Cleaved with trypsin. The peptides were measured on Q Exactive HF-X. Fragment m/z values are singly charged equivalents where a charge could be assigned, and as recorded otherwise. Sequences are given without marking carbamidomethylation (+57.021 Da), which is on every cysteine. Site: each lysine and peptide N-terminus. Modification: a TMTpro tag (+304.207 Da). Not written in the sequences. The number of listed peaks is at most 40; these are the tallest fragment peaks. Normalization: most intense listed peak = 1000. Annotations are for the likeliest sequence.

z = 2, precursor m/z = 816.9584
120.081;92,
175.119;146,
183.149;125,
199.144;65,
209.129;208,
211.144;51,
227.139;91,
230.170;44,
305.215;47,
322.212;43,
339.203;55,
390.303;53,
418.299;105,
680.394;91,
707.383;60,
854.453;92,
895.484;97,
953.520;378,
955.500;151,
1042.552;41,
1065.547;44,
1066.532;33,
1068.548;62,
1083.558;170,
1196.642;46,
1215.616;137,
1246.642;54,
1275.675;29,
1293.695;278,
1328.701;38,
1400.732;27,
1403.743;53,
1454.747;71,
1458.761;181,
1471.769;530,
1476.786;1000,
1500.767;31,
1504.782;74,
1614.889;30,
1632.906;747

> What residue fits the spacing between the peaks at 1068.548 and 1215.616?
Taking the difference yields 147.068, in agreement with phenylalanine (F), residue mass 147.068.

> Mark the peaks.
175.119 y1, 953.520 y8, 1068.548 y9, 1215.616 y10, 418.299 b1, 680.394 b3, 895.484 b5, 1042.552 b6, 1246.642 b8, 390.303 a1, 1632.906 prec, 120.081 imm. F, 305.215 tag ion

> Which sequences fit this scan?
LFDTNFFGLVR
Confidence: 99%

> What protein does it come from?
Retinol dehydrogenase 8-like (LOC103058237, A0A9F2R283), residues 109 to 119.

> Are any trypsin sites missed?
No.

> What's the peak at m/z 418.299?
The peak at m/z 418.299 is the ion b1, which here means the first residue (L), charge 1+.